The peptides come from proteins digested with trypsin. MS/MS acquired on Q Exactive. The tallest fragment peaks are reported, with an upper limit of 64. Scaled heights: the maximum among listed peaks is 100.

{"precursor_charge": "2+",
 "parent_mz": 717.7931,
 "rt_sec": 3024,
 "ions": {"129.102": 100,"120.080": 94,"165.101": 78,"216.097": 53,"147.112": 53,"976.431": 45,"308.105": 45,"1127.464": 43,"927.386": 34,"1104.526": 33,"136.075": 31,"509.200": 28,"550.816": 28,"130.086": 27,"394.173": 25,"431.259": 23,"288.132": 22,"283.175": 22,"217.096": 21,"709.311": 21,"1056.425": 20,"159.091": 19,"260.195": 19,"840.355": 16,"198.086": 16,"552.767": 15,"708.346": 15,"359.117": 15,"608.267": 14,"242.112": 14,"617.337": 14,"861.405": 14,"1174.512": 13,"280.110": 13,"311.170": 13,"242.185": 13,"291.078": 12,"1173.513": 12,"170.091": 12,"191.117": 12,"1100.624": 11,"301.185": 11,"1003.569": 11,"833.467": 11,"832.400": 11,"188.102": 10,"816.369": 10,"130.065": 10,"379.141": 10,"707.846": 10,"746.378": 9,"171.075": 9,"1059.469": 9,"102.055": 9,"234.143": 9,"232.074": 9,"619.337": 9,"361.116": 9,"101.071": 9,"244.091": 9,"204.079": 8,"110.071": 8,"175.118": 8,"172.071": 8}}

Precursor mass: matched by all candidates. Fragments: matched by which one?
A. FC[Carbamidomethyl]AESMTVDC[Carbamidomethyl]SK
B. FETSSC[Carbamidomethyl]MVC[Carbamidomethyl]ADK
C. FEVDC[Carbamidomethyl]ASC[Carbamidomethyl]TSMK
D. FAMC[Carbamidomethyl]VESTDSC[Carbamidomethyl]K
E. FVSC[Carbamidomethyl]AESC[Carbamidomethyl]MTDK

A, namely FC[Carbamidomethyl]AESMTVDC[Carbamidomethyl]SK.

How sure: 0.90
Fragment matches:
102.055	immonium E
120.080	immonium F
129.102	y1-H2O
130.086	y1-NH3
147.112	y1
234.143	y2
280.110	a2
308.105	b2
361.116	internal-C[Carbamidomethyl]AE
379.141	b3
394.173	y3
509.200	y4
608.267	y5
709.311	y6
840.355	y7
927.386	y8
1056.425	y9
1127.464	y10
Likely co-fragmented peptide: GGTLKDDEWGNIK/2 at m/z 716.86, with b3 216.097, y2 260.195, y4 431.259, y5 617.337, y6 746.378, b8 816.369, y7 861.405, y8 976.431, b10 1059.469, y9 1104.526, b11 1173.513